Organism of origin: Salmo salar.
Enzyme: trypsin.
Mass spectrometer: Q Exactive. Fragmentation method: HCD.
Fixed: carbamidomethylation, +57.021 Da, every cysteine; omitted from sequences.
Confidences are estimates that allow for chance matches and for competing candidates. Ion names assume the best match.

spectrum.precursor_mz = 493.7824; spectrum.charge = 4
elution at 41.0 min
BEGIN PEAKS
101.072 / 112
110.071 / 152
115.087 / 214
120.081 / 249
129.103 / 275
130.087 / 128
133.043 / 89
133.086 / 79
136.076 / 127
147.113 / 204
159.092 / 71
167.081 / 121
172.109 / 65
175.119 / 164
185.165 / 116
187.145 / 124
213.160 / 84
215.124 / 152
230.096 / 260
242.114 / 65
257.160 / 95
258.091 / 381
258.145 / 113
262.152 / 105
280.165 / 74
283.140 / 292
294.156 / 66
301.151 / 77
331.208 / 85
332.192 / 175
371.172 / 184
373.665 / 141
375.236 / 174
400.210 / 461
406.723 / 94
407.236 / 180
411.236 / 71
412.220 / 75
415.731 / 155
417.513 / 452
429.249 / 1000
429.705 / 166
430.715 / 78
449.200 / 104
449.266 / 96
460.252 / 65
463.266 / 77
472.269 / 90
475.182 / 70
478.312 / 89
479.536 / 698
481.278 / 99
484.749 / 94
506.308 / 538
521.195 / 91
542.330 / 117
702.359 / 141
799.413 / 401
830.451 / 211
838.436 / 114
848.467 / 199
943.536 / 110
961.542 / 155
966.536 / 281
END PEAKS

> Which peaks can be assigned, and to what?
y1 +K = 147.11, y3 +GQ = 332.19, y4 +P = 429.25, y4 2+ = 215.12, y5 +L = 542.33, y6 +C = 702.36, y7 +P = 799.41, y7 2+ = 400.21, b2 +VL = 213.16, b4 +HG = 407.24, b5 +V = 506.31, b9 = 848.47, b10 +L = 961.54, b10 2+ = 481.28, y1-H2O = 129.10, y1-NH3 = 130.09, y2-H2O = 257.16, y2-NH3 = 258.15, y4-H2O = 411.24, y4-NH3 = 412.22, b9-H2O = 830.45, b9-H2O 2+ = 415.73, b10-H2O = 943.54, b10-H2O 2+ = 472.27, a2 = 185.17, a5 = 478.31, int PC-CO = 230.10, int PGS = 242.11, int PC = 258.09, int PGQ = 283.14, int HGV = 294.16, int IPC = 371.17, imm. Q = 101.07, imm. H = 110.07, imm. C(cam) = 133.04

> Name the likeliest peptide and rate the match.
VLHGVPGSTLVIPCLPGQK
How sure: firm, 99%
Runners-up: none

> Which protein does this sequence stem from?
Plasma protease C1 inhibitor (LOC106602690, A0A1S3RGH0), residues 24 to 42.